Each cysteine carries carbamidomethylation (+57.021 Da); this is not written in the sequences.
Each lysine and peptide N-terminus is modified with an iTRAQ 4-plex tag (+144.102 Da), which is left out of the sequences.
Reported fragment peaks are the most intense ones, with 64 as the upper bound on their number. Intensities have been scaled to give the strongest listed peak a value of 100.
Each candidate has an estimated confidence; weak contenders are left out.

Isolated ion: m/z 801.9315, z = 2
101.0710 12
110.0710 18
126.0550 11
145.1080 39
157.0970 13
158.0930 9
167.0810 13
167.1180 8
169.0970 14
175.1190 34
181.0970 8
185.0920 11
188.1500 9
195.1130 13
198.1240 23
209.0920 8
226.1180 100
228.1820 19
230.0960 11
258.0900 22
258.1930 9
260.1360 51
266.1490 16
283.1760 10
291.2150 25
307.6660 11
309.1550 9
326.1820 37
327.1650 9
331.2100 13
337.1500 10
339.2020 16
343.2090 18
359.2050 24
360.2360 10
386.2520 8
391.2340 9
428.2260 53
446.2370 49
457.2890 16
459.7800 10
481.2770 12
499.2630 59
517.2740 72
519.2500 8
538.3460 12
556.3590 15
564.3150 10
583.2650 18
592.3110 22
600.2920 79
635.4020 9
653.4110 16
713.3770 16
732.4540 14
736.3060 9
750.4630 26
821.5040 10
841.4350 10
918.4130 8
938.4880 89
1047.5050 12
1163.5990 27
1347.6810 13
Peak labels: y1 +R (175.1190), y10 (1047.5050), b1 +L (258.1930), b2 +Q (386.2520), b3 +A (457.2890), b4 +V (556.3590), y1-NH3 (158.0930), b4-H2O (538.3460), immonium Q (101.0710), cleaved tag (145.1080)
Rank 1: LQAVSAEEVAQTGR
Estimated probability: 90%
PTMs: only the fixed ones
Elemental formula: C64[13C]3H115N20[15N]O24
Precursor mass error: -0.6 ppm
Explained intensity: 12%
Bond coverage: 5 of 13
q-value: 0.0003
Organism: Mus musculus
Measured neutral mass: 1601.848 Da

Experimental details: Biological source: Mus musculus. Recorded for this sample: material: sperm; itraq mix: Cmtm4 knockout and wild type. Proteins were digested with trypsin. Spectra from Q Exactive.